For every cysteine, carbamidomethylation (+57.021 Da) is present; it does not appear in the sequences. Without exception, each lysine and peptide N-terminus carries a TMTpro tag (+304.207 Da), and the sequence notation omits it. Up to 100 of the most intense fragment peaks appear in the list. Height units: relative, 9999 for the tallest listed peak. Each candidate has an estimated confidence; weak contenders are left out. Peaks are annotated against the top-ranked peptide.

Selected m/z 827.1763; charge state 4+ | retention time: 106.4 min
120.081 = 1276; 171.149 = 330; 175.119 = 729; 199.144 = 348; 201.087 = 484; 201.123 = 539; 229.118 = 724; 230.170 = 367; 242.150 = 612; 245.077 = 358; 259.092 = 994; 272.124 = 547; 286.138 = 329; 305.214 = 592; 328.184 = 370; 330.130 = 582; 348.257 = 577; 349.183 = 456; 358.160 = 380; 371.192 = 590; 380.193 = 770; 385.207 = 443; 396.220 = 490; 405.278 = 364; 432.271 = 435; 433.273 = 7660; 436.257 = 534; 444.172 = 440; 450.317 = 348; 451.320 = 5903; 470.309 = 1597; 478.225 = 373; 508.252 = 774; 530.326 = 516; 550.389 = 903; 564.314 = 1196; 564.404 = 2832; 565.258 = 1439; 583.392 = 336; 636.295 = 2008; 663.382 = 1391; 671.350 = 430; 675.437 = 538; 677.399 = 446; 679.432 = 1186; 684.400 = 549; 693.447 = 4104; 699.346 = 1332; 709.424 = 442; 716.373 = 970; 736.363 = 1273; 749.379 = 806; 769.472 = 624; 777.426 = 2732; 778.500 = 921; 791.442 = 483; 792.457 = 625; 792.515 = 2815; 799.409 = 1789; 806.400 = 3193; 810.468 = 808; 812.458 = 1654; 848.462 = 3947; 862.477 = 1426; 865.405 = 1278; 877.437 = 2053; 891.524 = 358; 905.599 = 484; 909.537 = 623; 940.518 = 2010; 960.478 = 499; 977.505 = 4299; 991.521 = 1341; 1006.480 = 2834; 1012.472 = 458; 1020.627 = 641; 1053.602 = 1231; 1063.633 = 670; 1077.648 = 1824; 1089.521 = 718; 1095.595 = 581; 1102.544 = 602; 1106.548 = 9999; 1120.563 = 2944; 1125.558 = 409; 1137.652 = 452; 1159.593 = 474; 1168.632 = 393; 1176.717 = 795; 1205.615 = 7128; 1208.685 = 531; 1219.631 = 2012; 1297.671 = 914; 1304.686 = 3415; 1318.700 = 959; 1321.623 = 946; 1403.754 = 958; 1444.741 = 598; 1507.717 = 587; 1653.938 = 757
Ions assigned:
m/z 175.119: y(1) +R
m/z 349.183: y(3) +SS
m/z 478.225: y(4) +E
m/z 565.258: y(5) +S
m/z 636.295: y(6) +A
m/z 749.379: y(7) +L
m/z 806.400: y(8) +G
m/z 877.437: y(9) +A
m/z 1006.480: y(10) +E
m/z 1321.623: y(13) +DTV
m/z 1507.717: y(15) +SV
m/z 433.273: b(1) +Q
m/z 530.326: b(2) +P
m/z 684.400: b(4) +PG
m/z 812.458: b(5) +Q
m/z 940.518: b(6) +Q
m/z 1053.602: b(7) +L
m/z 1168.632: b(8) +D
m/z 1297.671: b(9) +E
m/z 1444.741: b(10) +F
m/z 405.278: a(1)
m/z 242.150: internal AGL
m/z 358.160: internal LDE
m/z 371.192: internal EAGL
m/z 380.193: internal PPGQ
m/z 508.252: internal PPGQQ
m/z 120.081: F immonium
m/z 305.214: cleaved tag
Suggested sequence: QPPGQQLDEFLQLSVDTVEAGLASESSR, probability 99%
Mods: only the fixed ones
Theoretical neutral mass: 3304.6748 Da
Mass error: +0.4 ppm
Intensity explained: 28%
Organism: Rattus norvegicus
Order not fixed by the main ion series: P3-G4, L11-L13, S14-V15, D16-V18
Another precursor seems to contribute: MQVNAEEVVVGDLVEIK/3 at m/z 827.47, with y(1) 451.320, b(2) 564.314, y(2) 564.404, b(3) 663.382, y(3) 693.447, b(4) 777.426, y(4) 792.515, b(5) 848.462, y(5) 905.599, b(6) 977.505, y(6) 1020.627, y(7) 1077.648, b(7) 1106.548, y(8) 1176.717, b(8) 1205.615, b(9) 1304.686, b(10) 1403.754

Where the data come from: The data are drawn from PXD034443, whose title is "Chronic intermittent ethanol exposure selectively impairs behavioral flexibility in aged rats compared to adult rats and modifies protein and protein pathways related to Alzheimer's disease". Sample organism: Rattus norvegicus. The proteins had been digested by trypsin. Measured on Q Exactive HF.